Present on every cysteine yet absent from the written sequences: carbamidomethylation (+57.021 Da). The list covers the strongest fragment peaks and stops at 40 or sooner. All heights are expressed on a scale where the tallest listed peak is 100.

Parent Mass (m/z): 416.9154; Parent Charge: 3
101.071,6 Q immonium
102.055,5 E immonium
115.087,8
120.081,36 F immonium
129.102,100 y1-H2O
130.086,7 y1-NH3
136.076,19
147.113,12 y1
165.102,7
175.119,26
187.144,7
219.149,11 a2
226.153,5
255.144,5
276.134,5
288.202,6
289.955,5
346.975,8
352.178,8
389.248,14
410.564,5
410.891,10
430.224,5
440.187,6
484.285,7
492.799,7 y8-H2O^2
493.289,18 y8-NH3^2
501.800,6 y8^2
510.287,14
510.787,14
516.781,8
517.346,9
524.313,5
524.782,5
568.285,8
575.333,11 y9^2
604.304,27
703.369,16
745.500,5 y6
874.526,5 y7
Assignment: VFQETQKLKK
Conf.: near certain
Mods: none
Molecular formula: C57H97N15O16
Mass error: +0.5 ppm
Explained intensity: 46%
Source protein: Small ribosomal subunit protein uS15m (MRPS15, P82914)
Position in protein: 213-222
Species: Homo sapiens
Observed mass: 1247.724 Da
Residues the ladder does not order: T5-K9

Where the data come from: The study covers Homo sapiens and Mus musculus. The protease here was trypsin. Acquisition instrument: Q Exactive.